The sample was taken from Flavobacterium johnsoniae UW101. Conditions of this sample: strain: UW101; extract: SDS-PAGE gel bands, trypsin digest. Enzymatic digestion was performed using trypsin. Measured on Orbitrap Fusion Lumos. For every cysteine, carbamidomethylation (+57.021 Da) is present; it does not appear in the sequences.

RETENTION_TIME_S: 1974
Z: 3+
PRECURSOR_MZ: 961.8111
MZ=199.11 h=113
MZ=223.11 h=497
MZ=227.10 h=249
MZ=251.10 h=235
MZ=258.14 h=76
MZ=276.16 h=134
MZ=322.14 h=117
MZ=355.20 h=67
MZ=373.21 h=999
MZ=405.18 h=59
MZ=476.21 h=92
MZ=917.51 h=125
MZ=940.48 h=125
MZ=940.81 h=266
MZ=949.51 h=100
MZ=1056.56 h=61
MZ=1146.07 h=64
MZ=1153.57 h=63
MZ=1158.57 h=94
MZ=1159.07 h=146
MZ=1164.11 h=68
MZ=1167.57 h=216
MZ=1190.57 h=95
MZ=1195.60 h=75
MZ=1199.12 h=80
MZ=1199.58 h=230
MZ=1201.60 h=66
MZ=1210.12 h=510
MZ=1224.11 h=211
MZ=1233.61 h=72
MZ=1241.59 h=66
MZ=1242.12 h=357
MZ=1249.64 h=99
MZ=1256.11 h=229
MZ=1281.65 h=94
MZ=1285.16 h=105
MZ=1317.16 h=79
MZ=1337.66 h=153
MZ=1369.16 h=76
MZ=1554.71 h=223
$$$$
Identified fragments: 199.11 PT internal, 223.11 a2, 227.10 PE internal, 251.10 b2, 258.14 y2-H2O, 276.16 y2, 322.14 b3, 355.20 y3-H2O, 373.21 y3, 405.18 b4-H2O, 476.21 b5-H2O, 917.51 y17-CH4SO 2+, 940.48 parent-CH4SO 3+, 940.81 parent-CH4SO 3+ isotope, 949.51 y17 2+, 1146.07 y20 2+, 1190.57 b22-H2O 2+, 1195.60 y21 2+, 1249.64 y23-CH4SO 2+, 1256.11 b23 2+, 1281.65 y23 2+, 1285.16 y24-CH4SO 2+, 1317.16 y24 2+, 1369.16 b25 2+, 1554.71 b14
Sequence: SYATAVDYDVRPTDRPGM[Oxidation]SVISIPEK
Match confidence: 0.90
PTMs: oxidation on M18; Elemental formula: C125H199N33O43S; Monoisotopic mass: 2882.4120 Da; Bond coverage: 9 of 25; Precursor neutral mass: 2882.411 Da; Order not shown by the fragments: S1-Y2, T4-A5, D7-D9, V10-D14, R15-I23